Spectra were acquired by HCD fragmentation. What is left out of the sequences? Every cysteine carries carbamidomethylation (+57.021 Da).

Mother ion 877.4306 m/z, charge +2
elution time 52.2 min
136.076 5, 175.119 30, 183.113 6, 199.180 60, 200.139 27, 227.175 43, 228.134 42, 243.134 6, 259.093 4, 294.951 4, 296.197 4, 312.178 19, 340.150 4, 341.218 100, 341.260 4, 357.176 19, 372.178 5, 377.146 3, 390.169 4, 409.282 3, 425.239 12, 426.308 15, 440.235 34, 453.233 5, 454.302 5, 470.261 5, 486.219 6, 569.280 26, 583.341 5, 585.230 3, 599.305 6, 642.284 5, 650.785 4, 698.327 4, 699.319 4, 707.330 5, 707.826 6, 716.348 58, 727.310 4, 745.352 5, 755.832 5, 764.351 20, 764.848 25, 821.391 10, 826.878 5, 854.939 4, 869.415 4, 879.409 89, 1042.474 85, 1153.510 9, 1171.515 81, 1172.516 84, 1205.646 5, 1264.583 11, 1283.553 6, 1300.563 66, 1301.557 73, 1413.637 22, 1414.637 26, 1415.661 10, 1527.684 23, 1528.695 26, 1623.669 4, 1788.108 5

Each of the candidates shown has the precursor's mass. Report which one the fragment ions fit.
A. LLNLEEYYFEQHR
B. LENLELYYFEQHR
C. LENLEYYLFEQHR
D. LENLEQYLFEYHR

The answer is A, LLNLEEYYFEQHR. Matches (b and y ions) = 18 for A, 11 for B, 9 for C and 6 for D.

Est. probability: 0.99
Assignments:
136.076	Y immonium
175.119	y1
199.180	a2
200.139	LN-28 internal
227.175	b2
228.134	LN internal
243.134	LE internal
259.093	EE internal
312.178	y2
341.218	b3
357.176	NLE internal
372.178	LEE internal
426.308	a4
440.235	y3
454.302	b4
470.261	LNLE internal
486.219	NLEE internal
569.280	y4
583.341	b5
650.785	y9^2+
699.319	y5-17
707.330	y10^2+
707.826	y10^2+ iso1
716.348	y5
755.832	y11-17^2+
764.351	y11^2+
764.848	y11^2+ iso1
879.409	y6
1042.474	y7
1153.510	y8-18
1171.515	y8
1172.516	y8 iso1
1300.563	y9
1301.557	y9 iso1
1413.637	y10
1414.637	y10 iso1
1527.684	y11
1528.695	y11 iso1